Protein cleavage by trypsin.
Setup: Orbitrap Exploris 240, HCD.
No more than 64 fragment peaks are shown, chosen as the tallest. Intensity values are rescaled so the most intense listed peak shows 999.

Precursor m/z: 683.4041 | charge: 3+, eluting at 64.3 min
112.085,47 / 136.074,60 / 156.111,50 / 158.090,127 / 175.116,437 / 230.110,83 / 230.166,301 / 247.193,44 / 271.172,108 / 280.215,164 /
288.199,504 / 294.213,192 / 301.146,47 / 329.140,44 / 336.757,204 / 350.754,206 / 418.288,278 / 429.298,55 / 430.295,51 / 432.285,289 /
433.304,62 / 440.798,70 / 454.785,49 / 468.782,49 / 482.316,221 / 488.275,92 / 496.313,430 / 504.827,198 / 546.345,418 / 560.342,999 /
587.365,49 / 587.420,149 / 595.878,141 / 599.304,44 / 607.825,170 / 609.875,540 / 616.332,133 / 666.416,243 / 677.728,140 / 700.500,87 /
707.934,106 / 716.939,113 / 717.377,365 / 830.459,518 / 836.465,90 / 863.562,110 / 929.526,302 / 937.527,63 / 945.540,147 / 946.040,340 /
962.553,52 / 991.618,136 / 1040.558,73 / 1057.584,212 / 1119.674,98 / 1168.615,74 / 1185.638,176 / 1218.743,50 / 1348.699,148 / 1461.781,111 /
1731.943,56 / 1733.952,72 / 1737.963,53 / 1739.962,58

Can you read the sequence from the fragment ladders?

For precursor m/z 683.4041 and charge 3+: neutral mass 2047.190 Da.

y series, C-terminal residue first, counted from water plus a proton (19.018):
y1 175.116: +156.098 = R
y2 288.199: +113.083 = L/I
y4 488.275: +200.076 = possibly A + E (order not shown)
y5 616.332: +128.057 = Q
y6 717.377: +101.045 = T
y7 830.459: +113.082 = L/I
y8 929.526: +99.067 = V
y9 1057.584: +128.058 = Q
y10 1185.638: +128.054 = Q
y11 1348.699: +163.061 = Y
y12 1461.781: +113.082 = L/I
The gap from the last y ion to the whole peptide (MH+) is 586.42, which corresponds to K(+229.16) with the terminal +229.16

Series: b; read from: N-terminus; start: a proton (1.007):
b1 587.420: +586.413 = K(+229.16) with the terminal +229.16
b2 700.500: +113.080 = L/I
b3 863.562: +163.062 = Y
b4 991.618: +128.056 = Q
b5 1119.674: +128.056 = Q
b6 1218.743: +99.069 = V

Reading, N- to C-terminus: (+229.16)-K(+229.16)LYQQVLTQ<200.076>LR (unresolved stretches are given as masses). Mass does not tell L from I, so L stands for either.

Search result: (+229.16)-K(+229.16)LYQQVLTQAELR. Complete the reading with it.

AE weighs 200.080, for the gap of 200.076.
The peptide's calculated mass is 2047.220 Da.

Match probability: 0.99
Explained peaks:
  175.116 y1
  288.199 y2
  488.275 y4
  616.332 y5
  717.377 y6
  830.459 y7
  929.526 y8
  1057.584 y9
  1185.638 y10
  1348.699 y11
  1461.781 y12
  587.420 b1
  294.213 b1++
  700.500 b2
  350.754 b2++
  863.562 b3
  432.285 b3++
  991.618 b4
  496.313 b4++
  1119.674 b5
  560.342 b5++
  1218.743 b6
  609.875 b6++
  666.416 b7++
  716.939 b8++
  158.090 y1-NH3
  271.172 y2-NH3
  599.304 y5-NH3
  1040.558 y9-NH3
  1168.615 y10-NH3
  707.934 b8-H2O++
  677.728 precursor-NH3+++
  230.110 internal-TQ
  301.146 internal-TQA
  329.140 internal-QAE
  112.085 Imm-R-NH3
  136.074 Imm-Y
  230.166 intact tag